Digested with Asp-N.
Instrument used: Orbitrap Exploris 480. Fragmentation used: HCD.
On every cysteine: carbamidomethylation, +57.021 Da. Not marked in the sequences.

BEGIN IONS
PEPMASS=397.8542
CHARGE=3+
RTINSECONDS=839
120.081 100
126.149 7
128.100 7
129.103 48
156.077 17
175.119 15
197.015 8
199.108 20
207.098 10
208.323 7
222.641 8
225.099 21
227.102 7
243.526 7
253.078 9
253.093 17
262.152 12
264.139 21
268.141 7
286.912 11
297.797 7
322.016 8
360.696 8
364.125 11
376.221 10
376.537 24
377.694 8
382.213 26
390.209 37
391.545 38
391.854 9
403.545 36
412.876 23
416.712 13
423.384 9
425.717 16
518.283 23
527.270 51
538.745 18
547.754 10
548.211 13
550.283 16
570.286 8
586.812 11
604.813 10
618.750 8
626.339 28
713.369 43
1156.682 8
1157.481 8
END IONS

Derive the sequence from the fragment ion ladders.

The precursor m/z of 397.8542 at charge 3+ translates to a neutral mass of 1190.541 Da.

Take water plus a proton (19.018) as the start and read the y series from the C-terminus:
y1 175.119: +156.101 = R
y2 262.152: +87.033 = S
y3 390.209: +128.057 = Q
y4 527.270: +137.061 = H
y5 626.339: +99.069 = V
y6 713.369: +87.030 = S
Beyond the last y ion, up to the whole peptide (MH+): 478.18 = a gap (residues unknown)

Putting the steps together: [478.18 Da]SVHQSR. This is not a full sequence.

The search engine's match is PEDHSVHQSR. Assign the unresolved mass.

478.18 Da is PEDH, whose residues add up to 478.181.
Peptide mass: 1190.543 Da (calculated).

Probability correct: 99%
Interpreted peaks: 175.12 (y1 +R), 262.15 (y2 +S), 390.21 (y3 +Q), 527.27 (y4 +H), 264.14 (y4 2+), 626.34 (y5 +V), 713.37 (y6 +S), 425.72 (y7 2+ +H), 547.75 (y9 2+ +ED), 227.10 (b2 +PE), 416.71 (y7-H2O 2+), 538.75 (y9-H2O 2+), 548.21 (b5-H2O), 199.11 (a2), 391.85 (p-H2O 3+)